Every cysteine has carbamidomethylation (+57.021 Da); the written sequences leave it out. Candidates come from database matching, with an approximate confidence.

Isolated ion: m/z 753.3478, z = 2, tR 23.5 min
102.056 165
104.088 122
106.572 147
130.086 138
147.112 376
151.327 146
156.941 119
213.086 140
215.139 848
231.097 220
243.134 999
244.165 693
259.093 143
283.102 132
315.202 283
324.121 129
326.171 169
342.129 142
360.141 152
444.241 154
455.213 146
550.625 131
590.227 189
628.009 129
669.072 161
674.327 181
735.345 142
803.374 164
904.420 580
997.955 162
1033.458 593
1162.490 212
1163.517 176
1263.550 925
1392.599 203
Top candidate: IETEETETEEAPK - 99%
PTMs: none
Formula: C62H100N14O29
Monoisotopic mass: 1504.6781 Da
Bonds covered: 11 of 12
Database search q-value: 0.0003
From protein: Dihydrolipoamide acetyltransferase component of pyruvate dehydrogenase complex (PV946_02055, A0AAP4DGT3)
Protein's organism: Bacillus amyloliquefaciens
Ion assignments: 102.056 imm(E) | 130.086 y1-NH3 | 147.112 y1 | 213.086 ET-H2O internal | 215.139 a2 | 231.097 ET internal | 243.134 b2 | 244.165 y2 | 259.093 EE internal | 315.202 y3 | 326.171 b3-H2O | 342.129 ETE-H2O internal | 360.141 ETE internal | 444.241 y4 | 455.213 b4-H2O | 674.327 y6 | 803.374 y7 | 904.420 y8 | 1033.458 y9 | 1162.490 y10 | 1263.550 y11 | 1392.599 y12

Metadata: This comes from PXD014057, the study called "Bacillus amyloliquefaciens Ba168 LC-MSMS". Taxon: Bacillus amyloliquefaciens. Sample conditions: strain: Ba168 (CGMCC 6462); material: culture supernatant proteins; medium: inorganic nitrogen medium (glucose, ammonium sulfate); time: 72 h; extract: ammonium sulfate precipitate, tryptic digest. Proteolytic enzyme: trypsin. The measurements were made on Q Exactive.